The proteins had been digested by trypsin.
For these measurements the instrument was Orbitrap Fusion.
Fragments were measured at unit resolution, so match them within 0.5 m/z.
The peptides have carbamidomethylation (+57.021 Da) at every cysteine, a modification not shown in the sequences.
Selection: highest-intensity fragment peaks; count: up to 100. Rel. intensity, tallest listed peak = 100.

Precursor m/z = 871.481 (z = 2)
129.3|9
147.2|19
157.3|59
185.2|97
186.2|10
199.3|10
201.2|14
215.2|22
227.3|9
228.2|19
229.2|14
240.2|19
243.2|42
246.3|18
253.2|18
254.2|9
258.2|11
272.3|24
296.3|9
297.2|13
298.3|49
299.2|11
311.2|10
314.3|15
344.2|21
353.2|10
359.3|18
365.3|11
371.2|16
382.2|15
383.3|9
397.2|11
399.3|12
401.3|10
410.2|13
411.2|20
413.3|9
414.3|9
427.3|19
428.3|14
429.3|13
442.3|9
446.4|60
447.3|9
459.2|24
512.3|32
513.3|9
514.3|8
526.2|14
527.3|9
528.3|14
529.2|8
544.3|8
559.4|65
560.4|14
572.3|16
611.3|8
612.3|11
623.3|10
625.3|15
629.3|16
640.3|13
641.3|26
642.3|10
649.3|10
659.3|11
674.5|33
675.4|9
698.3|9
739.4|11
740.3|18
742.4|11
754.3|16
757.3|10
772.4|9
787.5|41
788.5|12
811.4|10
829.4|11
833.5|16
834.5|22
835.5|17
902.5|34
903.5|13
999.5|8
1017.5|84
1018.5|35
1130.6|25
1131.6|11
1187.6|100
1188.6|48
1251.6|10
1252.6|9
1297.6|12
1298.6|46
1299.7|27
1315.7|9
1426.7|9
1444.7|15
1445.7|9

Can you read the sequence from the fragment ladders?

Precursor record: m/z 871.481 | charge 2+ | neutral mass 1740.947 Da.

Reading the y ions from the C-terminus, with water plus a proton (19.018) as the start:
y1 147.2: +128.2 = K/Q
y2 246.3: +99.1 = V
y3 359.3: +113.0 = L/I
y4 446.4: +87.1 = S
y5 559.4: +113.0 = L/I
y6 674.5: +115.1 = D
y7 787.5: +113.0 = L/I
y8 902.5: +115.0 = D
y9 1017.5: +115.0 = D
y10 1130.6: +113.1 = L/I
y11 1187.6: +57.0 = G
y12 1315.7: +128.1 = K/Q
y13 1444.7: +129.0 = E
From the last y ion to the intact peptide (MH+): 297.3 = a gap, perhaps C(+57.02) + H

b ladder from the N-terminus, baseline proton = 1.007:
b2 185.2: +184.2 = a gap, perhaps A + L/I, or P + S
b3 298.3: +113.1 = L/I
b4 427.3: +129.0 = E
b6 612.3: +185.0 = a gap, perhaps A + N, or G + K/Q

So far the sequence reads <184.2>LE(K/Q)GLDDLDLSLV(K/Q), with masses in place of the unread parts. Each L may be isoleucine.

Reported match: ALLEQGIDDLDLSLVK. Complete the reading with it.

- AL: calculated 184.121, observed 184.2
Its calculated mass is 1740.951 Da, and the precursor gives 1740.947.

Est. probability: 99%
Annotated peaks:
  147.2 y1
  157.3 a2
  185.2 b2
  228.2 y2-H2O
  246.3 y2
  298.3 b3
  359.3 y3
  399.3 a4
  427.3 b4
  446.4 y4
  447.3 y4 M+1
  559.4 y5
  560.4 y5 M+1
  612.3 b6
  674.5 y6
  675.4 y6 M+1
  787.5 y7
  788.5 y7 M+1
  902.5 y8
  903.5 y8 M+1
  999.5 y9-H2O
  1017.5 y9
  1018.5 y9 M+1
  1130.6 y10
  1131.6 y10 M+1
  1187.6 y11
  1188.6 y11 M+1
  1315.7 y12
  1444.7 y13
  1445.7 y13 M+1